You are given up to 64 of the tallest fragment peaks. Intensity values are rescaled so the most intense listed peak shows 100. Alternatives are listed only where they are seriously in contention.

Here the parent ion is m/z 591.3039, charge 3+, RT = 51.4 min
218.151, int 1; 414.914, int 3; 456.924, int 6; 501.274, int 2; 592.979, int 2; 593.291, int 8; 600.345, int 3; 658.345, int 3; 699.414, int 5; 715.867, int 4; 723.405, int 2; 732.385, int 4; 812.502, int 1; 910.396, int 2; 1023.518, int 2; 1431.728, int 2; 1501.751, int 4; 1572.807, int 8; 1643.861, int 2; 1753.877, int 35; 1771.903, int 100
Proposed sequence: QAAADANRELGQLSEAK (90%)
Modified residues: none | Elemental formula: C72H122N24O28 | Calculated monoisotopic mass: 1770.8860 Da | Intensity explained: 64% | Backbone bonds with an ion: 7 of 16 | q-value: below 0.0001 | Measured neutral mass: 1770.890 Da
Marked peaks: 218.15 -> y2; 658.35 -> y12²⁺; 715.87 -> y13²⁺; 732.39 -> y7; 910.40 -> b9-NH3; 1501.75 -> y14; 1572.81 -> y15; 1643.86 -> y16; 1771.90 -> precursor

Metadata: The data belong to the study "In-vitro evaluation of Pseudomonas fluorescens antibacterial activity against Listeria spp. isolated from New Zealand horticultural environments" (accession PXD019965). The biological material was derived from Pseudomonas fluorescens. The sample: material: cells; medium: BHI broth; time: 24 h growth; extract: whole-cell lysate, tryptic digest. Enzymatic digestion was performed using trypsin. Which instrument? TripleTOF 6600.